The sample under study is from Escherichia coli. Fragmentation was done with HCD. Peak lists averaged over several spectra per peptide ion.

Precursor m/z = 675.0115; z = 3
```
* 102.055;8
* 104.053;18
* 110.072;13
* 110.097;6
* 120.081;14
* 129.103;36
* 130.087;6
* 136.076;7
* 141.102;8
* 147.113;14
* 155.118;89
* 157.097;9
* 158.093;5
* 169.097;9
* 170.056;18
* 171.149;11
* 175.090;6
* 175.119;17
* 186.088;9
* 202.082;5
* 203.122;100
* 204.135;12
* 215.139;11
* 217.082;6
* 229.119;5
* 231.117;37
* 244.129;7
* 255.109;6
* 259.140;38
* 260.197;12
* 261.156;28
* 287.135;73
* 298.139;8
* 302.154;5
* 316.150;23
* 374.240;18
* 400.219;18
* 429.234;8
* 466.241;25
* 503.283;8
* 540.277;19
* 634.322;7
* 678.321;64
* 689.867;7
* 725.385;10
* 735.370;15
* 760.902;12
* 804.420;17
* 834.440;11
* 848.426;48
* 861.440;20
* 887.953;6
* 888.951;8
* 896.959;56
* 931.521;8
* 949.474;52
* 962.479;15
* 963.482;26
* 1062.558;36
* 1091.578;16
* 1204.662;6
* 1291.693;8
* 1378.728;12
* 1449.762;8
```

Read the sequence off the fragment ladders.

The 3+ precursor at m/z 675.0115 corresponds to a neutral mass of 2022.013 Da.

In the y series, reading runs from the C-terminus and begins at water plus a proton (19.018):
y1 147.113: +128.095 = K
y2 204.135: +57.022 = G
y3 261.156: +57.021 = G
y4 374.240: +113.084 = L/I
y5 503.283: +129.043 = E
y6 634.322: +131.039 = M
y7 735.370: +101.048 = T
y8 834.440: +99.070 = V
y9 963.482: +129.042 = E
y10 1091.578: +128.096 = K
y11 1204.662: +113.084 = L/I
y12 1291.693: +87.031 = S
y13 1378.728: +87.035 = S
y14 1449.762: +71.034 = A
What remains between the final y ion and the whole peptide (MH+)? 573.26 = an unresolved gap

The b-ion series, read from the N-terminus, with a start of 1.007 (one proton):
b2 231.117: +230.110 = possibly E + T, or M + V
b3 302.154: +71.037 = A

Between the cleavages of b 302.154 and y 1449.762, by the precursor mass: 272.11 = an unresolved gap

Combined: <230.110>A<272.11>ASSLKEVTMELGGK. These steps give only the mass of each gap. I and L are not distinguished.

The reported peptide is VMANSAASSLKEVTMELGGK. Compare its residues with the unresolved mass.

- VM: calculated 230.109, observed 230.110
- NSA: calculated 272.112, observed 272.11
Calculated mass 2022.013 Da; observed 2022.013 Da.

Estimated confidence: high
Peak assignments: Imm-E at 102.06, Imm-M at 104.05, y1-H2O at 129.10, y1-NH3 at 130.09, y1 at 147.11, internal AN-CO at 158.09, internal AN at 186.09, internal NS at 202.08, a2 at 203.12, y2 at 204.14, internal EV at 229.12, b2 at 231.12, y3-NH3 at 244.13, y3 at 261.16, b3 at 302.15, y4 at 374.24, y5 at 503.28, y6 at 634.32, y13(2+) at 689.87, y14(2+) at 725.39, y7 at 735.37, y16(2+) at 804.42, y8 at 834.44, y17(2+) at 861.44, y18-H2O(2+) at 887.95, y18(2+) at 896.96, y19(2+) at 962.48, y9 at 963.48, y10 at 1091.58, y11 at 1204.66, y12 at 1291.69, y13 at 1378.73, y14 at 1449.76